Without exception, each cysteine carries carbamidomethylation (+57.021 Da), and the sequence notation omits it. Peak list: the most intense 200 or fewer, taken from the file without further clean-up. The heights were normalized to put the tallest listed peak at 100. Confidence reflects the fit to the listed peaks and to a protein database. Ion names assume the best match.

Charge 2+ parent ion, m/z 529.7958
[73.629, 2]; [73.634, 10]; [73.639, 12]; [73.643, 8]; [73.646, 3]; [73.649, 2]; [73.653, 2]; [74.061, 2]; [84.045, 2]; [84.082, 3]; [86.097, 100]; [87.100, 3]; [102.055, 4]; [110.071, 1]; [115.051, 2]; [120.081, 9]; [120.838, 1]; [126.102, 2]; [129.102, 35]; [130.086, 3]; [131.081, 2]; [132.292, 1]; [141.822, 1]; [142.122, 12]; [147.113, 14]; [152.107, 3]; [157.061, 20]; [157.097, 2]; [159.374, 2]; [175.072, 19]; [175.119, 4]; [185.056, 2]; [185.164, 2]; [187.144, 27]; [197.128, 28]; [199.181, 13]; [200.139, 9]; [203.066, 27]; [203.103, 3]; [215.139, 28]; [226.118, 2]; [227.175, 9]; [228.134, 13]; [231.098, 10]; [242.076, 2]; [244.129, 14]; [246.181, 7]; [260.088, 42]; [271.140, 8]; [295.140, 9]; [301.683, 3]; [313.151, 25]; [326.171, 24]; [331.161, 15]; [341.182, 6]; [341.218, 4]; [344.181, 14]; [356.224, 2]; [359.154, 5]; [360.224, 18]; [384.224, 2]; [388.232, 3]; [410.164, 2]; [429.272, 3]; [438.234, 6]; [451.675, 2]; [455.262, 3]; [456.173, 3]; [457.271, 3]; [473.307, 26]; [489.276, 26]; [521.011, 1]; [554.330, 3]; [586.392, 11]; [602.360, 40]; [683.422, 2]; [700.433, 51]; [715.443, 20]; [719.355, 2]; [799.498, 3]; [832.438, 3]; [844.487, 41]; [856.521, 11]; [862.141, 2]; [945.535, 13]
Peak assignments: 147.11 y1 +K, 246.18 y2 +V, 360.22 y3 +N, 473.31 y4 +I, 586.39 y5 +I, 700.43 y6 +N, 799.50 y7 +V, 856.52 y8 +G, 203.07 b2 +SD, 260.09 b3 +G, 359.15 b4 +V, 129.10 y1-H2O, 130.09 y1-NH3, 185.06 b2-H2O, 242.08 b3-H2O, 456.17 b5-NH3, 175.07 a2, 331.16 a4, 271.14 int GVN, 341.22 int NII, 384.22 int GVNI, 455.26 int NIIN, 84.08 Imm-K-NH3, 86.10 Imm-L/I, 87.10 Imm-L/I iso1
Leading candidate: SDGVNIINVK 99%
Modifications: none | Precursor error: +0.3 ppm | Backbone bonds with an ion: 8 of 9 | Protein match: Small ribosomal subunit protein uS2 (v1g198553, A7RKS5) | Location: 43-52 | Species: Nematostella vectensis | Precursor neutral mass: 1057.577 Da

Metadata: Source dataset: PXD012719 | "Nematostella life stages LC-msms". The sample under study is from Nematostella vectensis. Proteolytic enzyme: trypsin. Instrument = Q Exactive. Processing: isotope clusters collapsed and converted to charge 1; other peaks left as measured.